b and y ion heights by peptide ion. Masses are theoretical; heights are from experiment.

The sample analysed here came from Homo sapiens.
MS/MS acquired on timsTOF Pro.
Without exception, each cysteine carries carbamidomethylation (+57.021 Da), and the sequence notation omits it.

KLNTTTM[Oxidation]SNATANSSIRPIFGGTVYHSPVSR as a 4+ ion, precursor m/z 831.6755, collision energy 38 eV
341.69	99	y6²⁺
457.28	56	b4
458.27	53	y4
472.75	86	y8²⁺
539.76	74	b10²⁺
545.30	42	y5
558.32	42	b5
590.29	55	b11²⁺
653.83	39	y12²⁺
659.37	55	b6
682.36	55	y6
726.34	44	b14²⁺
845.43	49	y7
904.45	43	b17²⁺
980.52	86	y18²⁺
1007.48	10	b9
1037.55	34	y19²⁺
1045.54	100	y9
1073.06	58	y20²⁺
1078.52	35	b10
1123.59	60	y21²⁺
1140.08	72	b22²⁺
1159.11	96	y22²⁺
1190.60	58	b23²⁺

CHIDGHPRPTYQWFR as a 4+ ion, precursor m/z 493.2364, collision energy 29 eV
298.10	53	b2
322.19	100	y2
400.20	45	y5²⁺
411.18	80	b3
487.22	87	b8²⁺
499.25	81	y7²⁺
508.27	64	y3
526.21	39	b4
577.30	22	y8²⁺
583.23	69	b5
586.27	61	b10²⁺
625.83	82	y9²⁺
636.33	44	y4
694.35	30	y10²⁺
720.29	20	b6
722.87	46	y11²⁺
731.84	31	b12²⁺
780.38	67	y12²⁺
799.39	42	y5
900.44	28	y6
997.49	10	y7

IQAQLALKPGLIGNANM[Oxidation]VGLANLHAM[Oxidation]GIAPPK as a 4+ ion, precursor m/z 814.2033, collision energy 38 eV
242.15	70	b2
244.17	29	y2
313.19	73	b3
341.22	100	y3
365.20	34	y7²⁺
412.26	39	y4
441.25	53	b4
469.25	47	y9²⁺
482.30	22	b9²⁺
525.34	32	y5
554.33	31	b5
582.36	27	y6
618.33	12	y12²⁺
623.90	34	b12²⁺
625.37	25	b6
674.87	42	y13²⁺
703.38	52	y14²⁺
709.43	32	b14²⁺
729.40	21	y7
738.45	16	b7
744.95	33	b15²⁺
752.92	33	y15²⁺
800.43	26	y8
826.44	40	y16²⁺
866.55	24	b8
883.46	59	y17²⁺
918.98	22	y18²⁺
937.49	19	y9
1004.51	20	y20²⁺
1050.58	5	y10
1061.05	21	y21²⁺
1102.61	17	b22²⁺
1133.70	39	b11
1146.10	21	y23²⁺
1164.62	24	y11
1194.63	56	y24²⁺
1235.66	11	y12
1246.79	8	b12
1303.81	14	b13
1336.72	28	b26²⁺
1350.74	25	y27²⁺
1417.85	31	b14